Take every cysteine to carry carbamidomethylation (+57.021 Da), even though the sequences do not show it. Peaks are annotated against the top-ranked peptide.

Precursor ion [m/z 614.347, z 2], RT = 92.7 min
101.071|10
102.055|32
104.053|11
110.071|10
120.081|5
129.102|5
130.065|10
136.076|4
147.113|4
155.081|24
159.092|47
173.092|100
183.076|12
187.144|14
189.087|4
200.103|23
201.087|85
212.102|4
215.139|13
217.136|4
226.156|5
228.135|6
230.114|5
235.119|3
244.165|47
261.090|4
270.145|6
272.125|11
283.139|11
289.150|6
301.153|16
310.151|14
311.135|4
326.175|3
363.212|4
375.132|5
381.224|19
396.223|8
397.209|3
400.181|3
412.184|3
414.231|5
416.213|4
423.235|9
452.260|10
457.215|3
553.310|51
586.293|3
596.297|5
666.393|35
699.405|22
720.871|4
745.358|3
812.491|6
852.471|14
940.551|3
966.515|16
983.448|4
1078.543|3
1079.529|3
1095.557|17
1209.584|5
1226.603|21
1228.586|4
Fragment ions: 101.07 [immonium Q], 129.10 [y1-H2O], 147.11 [y1], 189.09 [b2], 270.15 [b3-H2O], 301.15 [y3-H2O], 414.23 [y4-H2O], 416.21 [b4], 699.41 [y7], 812.49 [y8], 940.55 [y9]
ID: STVQLPGILDGK - probable
Modifications: none
Elemental formula: C54H94N14O18
Explained intensity: 10%
Bond coverage: 5 of 11
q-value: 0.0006
Observed mass: 1226.679 Da
Stretches of unproven order: S1-T2, P6-G11
Likely interfering peptide: AEAQTLMENWLTAHPK (3+, m/z 613.97): 201.09 [b2], 244.17 [y2], 272.13 [b3], 381.22 [y3], 400.18 [b4], 452.26 [y4], 553.31 [y5], 666.39 [y6], 745.36 [b7], 852.47 [y7], 966.52 [y8], 1095.56 [y9], 1226.60 [y10]

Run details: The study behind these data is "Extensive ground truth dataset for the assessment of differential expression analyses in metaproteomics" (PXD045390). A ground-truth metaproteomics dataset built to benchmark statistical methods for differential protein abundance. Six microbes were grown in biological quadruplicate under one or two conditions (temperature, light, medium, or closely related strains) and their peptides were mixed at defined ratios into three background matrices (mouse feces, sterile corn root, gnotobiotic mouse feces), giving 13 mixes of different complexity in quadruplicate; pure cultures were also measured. The protease used was trypsin. Fragmentation by HCD; spectra measured on Orbitrap Exploris 480.